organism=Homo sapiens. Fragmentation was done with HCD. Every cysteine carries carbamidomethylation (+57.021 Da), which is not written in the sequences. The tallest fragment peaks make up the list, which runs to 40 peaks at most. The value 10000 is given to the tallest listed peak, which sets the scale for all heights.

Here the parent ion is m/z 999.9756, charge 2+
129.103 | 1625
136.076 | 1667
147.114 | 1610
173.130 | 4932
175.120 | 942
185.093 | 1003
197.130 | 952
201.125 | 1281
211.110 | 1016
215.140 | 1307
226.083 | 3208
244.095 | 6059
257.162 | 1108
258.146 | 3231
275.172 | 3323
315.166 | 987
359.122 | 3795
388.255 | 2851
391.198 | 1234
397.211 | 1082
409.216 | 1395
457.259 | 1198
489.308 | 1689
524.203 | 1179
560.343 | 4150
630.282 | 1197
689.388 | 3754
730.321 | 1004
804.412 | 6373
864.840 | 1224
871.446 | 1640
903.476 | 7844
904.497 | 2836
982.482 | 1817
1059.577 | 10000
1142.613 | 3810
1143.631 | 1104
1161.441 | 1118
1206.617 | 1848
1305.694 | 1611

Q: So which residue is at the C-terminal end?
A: The residue is lysine (K).

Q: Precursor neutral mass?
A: Subtract 1.00728 from the m/z and multiply the result by 2: 1997.937 Da.

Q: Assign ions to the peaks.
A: y1 +K 147.114; y2 +Q 275.172; y3 +L 388.255; y4 +T 489.308; y5 +A 560.343; y6 +E 689.388; y7 +D 804.412; y8 +V 903.476; y10 +GV 1059.577; y11 +M[+15.9949] 1206.617; b2 +SL 201.125; b3 +N 315.166; b6 +EDA 630.282; y1-18 129.103; y2-18 257.162; y2-17 258.146; y11-64 1142.613; a2 173.130; int(TL-18) 197.130; int(TL) 215.140; int(NE-18) 226.083; int(NE) 244.095; int(NED) 359.122; imm. Y 136.076

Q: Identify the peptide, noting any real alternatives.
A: SLNEDAYM[+15.9949]GVVDEATLQK (very strong, 99%)